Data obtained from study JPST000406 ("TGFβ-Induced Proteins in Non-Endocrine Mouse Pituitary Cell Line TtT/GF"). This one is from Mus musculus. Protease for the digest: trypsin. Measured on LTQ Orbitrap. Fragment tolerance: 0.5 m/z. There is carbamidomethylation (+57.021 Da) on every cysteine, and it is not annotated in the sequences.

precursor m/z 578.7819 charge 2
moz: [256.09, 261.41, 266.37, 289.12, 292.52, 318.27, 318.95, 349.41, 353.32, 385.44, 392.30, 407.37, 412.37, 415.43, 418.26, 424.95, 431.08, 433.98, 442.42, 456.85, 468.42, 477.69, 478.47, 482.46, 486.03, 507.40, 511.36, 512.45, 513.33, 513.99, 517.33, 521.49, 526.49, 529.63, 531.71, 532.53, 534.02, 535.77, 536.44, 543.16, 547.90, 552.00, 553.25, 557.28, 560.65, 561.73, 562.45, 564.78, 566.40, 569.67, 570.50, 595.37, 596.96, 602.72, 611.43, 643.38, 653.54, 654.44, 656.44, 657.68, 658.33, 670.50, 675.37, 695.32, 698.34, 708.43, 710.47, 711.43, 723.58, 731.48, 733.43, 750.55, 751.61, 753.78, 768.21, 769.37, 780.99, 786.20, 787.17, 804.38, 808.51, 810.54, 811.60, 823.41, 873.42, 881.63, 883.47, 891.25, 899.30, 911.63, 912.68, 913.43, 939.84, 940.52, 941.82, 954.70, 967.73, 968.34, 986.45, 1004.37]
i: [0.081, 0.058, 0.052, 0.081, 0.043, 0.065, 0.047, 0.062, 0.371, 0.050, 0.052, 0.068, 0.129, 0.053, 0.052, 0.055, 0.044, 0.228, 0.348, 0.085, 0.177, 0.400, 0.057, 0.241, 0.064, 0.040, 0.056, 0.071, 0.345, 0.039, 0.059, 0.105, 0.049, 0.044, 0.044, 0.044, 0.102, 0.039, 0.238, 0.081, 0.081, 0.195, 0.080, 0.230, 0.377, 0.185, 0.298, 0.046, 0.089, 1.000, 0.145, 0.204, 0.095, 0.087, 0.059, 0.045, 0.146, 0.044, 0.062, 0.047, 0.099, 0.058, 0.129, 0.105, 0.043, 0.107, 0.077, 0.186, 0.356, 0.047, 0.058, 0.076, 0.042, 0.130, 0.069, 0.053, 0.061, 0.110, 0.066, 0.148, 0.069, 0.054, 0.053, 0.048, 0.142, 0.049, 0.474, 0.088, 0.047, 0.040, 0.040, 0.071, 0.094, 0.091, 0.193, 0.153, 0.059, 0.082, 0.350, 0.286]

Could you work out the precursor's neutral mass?
A neutral mass of 1155.549 Da follows from (m/z − 1.00728) × 2.

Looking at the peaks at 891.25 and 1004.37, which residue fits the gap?
The spacing of 113.12 matches leucine or isoleucine (L/I), whose residue mass is 113.08.

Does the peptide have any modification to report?
Yes. Reportable: a heavy SILAC label on K10.

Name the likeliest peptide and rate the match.
DSACQLESLK[+6.0201], 99%

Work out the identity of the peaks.
y2 (266.37); y3 (353.32); y4 (482.46); y5 (595.37); y6 (723.58); y7 (883.47); y7^2 (442.42); y8 (954.70); y8^2 (477.69); y9^2 (521.49); b6 (675.37); b7 (804.38); b8 (891.25); b9 (1004.37); b3-H2O (256.09); b6-NH3 (658.33); b8-H2O (873.42); b9-H2O (986.45); precursor-H2O^2 (569.67)

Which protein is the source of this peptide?
Ribonuclease inhibitor (Rnh1, Q91VI7), residues 191 to 200.

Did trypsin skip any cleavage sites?
It has none.

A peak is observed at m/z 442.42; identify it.
The ion at m/z 442.42 is y7^2, corresponding to the last 7 residues (CQLESLK), charge 2+.